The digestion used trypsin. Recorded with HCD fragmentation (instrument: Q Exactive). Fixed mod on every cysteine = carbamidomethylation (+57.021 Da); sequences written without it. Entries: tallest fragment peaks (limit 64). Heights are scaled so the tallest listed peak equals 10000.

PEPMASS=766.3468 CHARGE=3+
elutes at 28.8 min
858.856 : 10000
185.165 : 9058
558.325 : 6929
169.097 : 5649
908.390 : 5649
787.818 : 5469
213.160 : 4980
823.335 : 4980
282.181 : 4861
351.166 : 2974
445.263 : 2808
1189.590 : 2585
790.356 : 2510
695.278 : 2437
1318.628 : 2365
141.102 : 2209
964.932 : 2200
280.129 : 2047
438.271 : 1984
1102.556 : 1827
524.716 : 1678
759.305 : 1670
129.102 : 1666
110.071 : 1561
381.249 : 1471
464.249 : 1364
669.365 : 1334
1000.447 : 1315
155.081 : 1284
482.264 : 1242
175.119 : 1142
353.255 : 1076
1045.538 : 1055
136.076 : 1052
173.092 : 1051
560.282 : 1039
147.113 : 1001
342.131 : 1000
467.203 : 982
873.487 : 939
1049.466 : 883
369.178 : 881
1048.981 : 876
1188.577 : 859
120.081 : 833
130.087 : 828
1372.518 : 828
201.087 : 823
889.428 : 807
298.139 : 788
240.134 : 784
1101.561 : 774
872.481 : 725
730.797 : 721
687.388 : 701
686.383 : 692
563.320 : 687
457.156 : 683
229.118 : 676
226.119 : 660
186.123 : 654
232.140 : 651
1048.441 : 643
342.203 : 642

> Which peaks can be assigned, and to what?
[(858.856, "y17^2"), (185.165, "int LV-28"), (169.097, "int AP"), (908.390, "y18^2"), (787.818, "y15^2"), (213.160, "int LV"), (823.335, "y16^2"), (282.181, "int PAL"), (351.166, "b4-18"), (445.263, "y4"), (695.278, "y12^2"), (141.102, "int AP-28"), (964.932, "y19^2"), (280.129, "b3-18"), (524.716, "y9^2"), (759.305, "y14^2"), (381.249, "int PALV"), (464.249, "b5-18"), (1000.447, "y20^2"), (482.264, "b5"), (175.119, "y1"), (173.092, "a2"), (560.282, "y5"), (342.131, "int PED"), (467.203, "y8^2"), (369.178, "b4"), (1048.981, "y21^2"), (1372.518, "y12-17"), (201.087, "b2"), (298.139, "b3"), (240.134, "int APA"), (730.797, "y13^2"), (563.320, "b6-18"), (457.156, "int PEDD"), (226.119, "int GAP"), (232.140, "y2"), (1048.441, "y9")]

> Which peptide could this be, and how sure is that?
EAPALVAAGGAPEDDEEDDGRGR
How sure: 99%

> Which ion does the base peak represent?
For m/z 858.856, the assignment is y17^2: the last 17 residues (AAGGAPEDDEEDDGRGR), charge 2+.

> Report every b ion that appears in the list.
b2, b3, b4 and b5.

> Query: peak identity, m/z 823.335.
The identity of the m/z 823.335 peak is y16^2: the last 16 residues (AGGAPEDDEEDDGRGR), charge 2+.

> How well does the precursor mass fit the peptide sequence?
theoretical_mz=766.3474; error=-0.8 ppm.